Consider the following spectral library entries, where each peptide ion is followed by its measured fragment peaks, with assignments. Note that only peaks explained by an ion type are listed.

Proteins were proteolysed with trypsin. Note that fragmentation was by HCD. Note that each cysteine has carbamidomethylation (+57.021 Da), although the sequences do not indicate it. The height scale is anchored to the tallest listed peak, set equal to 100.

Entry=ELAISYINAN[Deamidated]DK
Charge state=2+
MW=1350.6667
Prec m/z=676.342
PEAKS
147.114 16 [y_1], 157.134 24 [int(LA-CO)], 173.130 5 [int(IS-CO)],
183.115 5 [int(IS-H2O)], 185.128 6 [int(LA)], 186.087 6 [int(NA)],
201.124 12 [int(IS)], 215.139 100 [a_2], 223.109 5 [int(SY-CO)],
225.124 12 [b_2-H2O], 228.135 6 [int(IN)], 243.134 60 [b_2],
251.103 12 [int(SY)], 262.140 32 [y_2], 272.163 7 [int(AIS)],
286.178 7 [a_3], 296.161 18 [b_3-H2O], 314.171 45 [b_3],
364.190 5 [int(ISY)], 377.166 22 [y_3], 448.206 24 [y_4],
544.239 4 [y_5-H2O], 545.216 7 [y_5-NH3], 562.253 40 [y_5],
838.393 26 [y_7], 907.427 8 [y_8-H2O], 925.430 86 [y_8],
1038.510 26 [y_9], 1109.542 24 [y_10]
Match confidence: 0.99

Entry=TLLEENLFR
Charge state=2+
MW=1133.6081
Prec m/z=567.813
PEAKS
120.081 15 [immonium F], 175.119 10 [y_1], 187.144 100 [a_2],
197.130 2 [b_2-H2O], 199.181 4 [int(LL-CO)], 215.139 37 [b_2],
227.175 3 [int(LL)], 243.135 5 [int(LE)], 259.091 1 [int(EE)],
305.160 2 [y_2-NH3], 322.188 4 [y_2], 328.224 2 [b_3],
549.317 8 [y_4], 660.350 2 [y_5-H2O], 678.357 22 [y_5],
789.394 4 [y_6-H2O], 807.401 41 [y_6], 903.463 2 [y_7-NH3],
920.485 66 [y_7], 1033.571 3 [y_8]
Match confidence: 0.99

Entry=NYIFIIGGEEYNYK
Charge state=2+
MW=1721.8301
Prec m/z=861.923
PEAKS
250.118 100 [a_2], 261.160 23 [int(IF)], 278.114 74 [b_2],
391.197 89 [b_3], 538.272 30 [b_4], 587.282 25 [y_4],
651.341 26 [b_5], 716.320 18 [y_5], 959.412 79 [y_8],
1072.502 60 [y_9], 1332.634 38 [y_11]
Match confidence: 0.99

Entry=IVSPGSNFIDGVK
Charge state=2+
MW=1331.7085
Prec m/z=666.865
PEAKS
147.113 52 [y_1], 157.098 22 [int(GV)], 185.093 19 [int(SP)],
185.165 98 [a_2], 187.109 16 [int(VS)], 201.124 26 [int(ID-CO)],
213.160 59 [b_2], 229.119 12 [int(ID)], 300.193 16 [b_3],
303.205 18 [y_3], 418.230 10 [y_4], 503.225 8 [int(PGSNF)],
508.270 13 [y_10-H2O++], 508.767 14 [y_10-H2O++ isotope], 517.270 100 [y_10++],
531.323 9 [y_5], 560.791 35 [y_11++], 792.425 10 [y_7],
879.457 17 [y_8], 936.477 61 [y_9], 1033.528 75 [y_10],
1120.560 62 [y_11]
Match confidence: 0.99

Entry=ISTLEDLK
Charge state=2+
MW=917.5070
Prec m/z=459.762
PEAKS
102.055 20 [immonium E], 129.102 77 [y_1-H2O], 130.086 34 [y_1-NH3],
147.113 94 [y_1], 173.129 43 [a_2], 201.123 34 [b_2],
260.198 43 [y_2], 284.160 16 [b_3-H2O], 358.162 18 [int(LED)],
375.225 20 [y_3], 504.265 23 [y_4], 617.351 19 [y_5],
718.402 43 [y_6], 805.431 100 [y_7]
Match confidence: 0.99